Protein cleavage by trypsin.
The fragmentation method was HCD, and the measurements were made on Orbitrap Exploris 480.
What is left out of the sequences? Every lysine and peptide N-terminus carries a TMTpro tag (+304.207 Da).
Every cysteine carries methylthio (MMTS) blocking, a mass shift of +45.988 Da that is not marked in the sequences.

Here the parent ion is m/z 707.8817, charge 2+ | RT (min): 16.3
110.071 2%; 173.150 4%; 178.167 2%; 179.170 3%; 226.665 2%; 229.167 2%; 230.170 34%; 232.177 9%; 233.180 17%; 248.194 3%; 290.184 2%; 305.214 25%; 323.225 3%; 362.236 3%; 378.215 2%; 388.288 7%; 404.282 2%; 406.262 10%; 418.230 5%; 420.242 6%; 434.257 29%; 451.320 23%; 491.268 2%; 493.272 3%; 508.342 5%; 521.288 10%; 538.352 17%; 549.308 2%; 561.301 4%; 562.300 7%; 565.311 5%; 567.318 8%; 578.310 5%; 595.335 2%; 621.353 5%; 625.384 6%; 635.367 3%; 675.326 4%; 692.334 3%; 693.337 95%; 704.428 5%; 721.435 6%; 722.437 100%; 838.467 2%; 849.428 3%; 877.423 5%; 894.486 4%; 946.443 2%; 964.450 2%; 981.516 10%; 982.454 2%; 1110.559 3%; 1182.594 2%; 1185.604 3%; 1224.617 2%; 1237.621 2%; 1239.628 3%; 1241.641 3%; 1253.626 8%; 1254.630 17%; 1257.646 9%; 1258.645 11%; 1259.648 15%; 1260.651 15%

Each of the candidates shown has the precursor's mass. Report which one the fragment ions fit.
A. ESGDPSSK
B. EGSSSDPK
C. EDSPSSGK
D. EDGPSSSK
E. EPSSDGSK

Answer: A (ESGDPSSK).

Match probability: 0.99
Fragment ions: 451.320 -> y1 +K | 538.352 -> y2 +S | 625.384 -> y3 +S | 722.437 -> y4 +P | 894.486 -> y6 +GD | 981.516 -> y7 +S | 434.257 -> b1 +E | 521.288 -> b2 +S | 578.310 -> b3 +G | 693.337 -> b4 +D | 877.423 -> b6 +PS | 964.450 -> b7 +S | 704.428 -> y4-H2O | 675.326 -> b4-H2O | 946.443 -> b7-H2O | 406.262 -> a1 | 849.428 -> a6 | 305.214 -> tag ion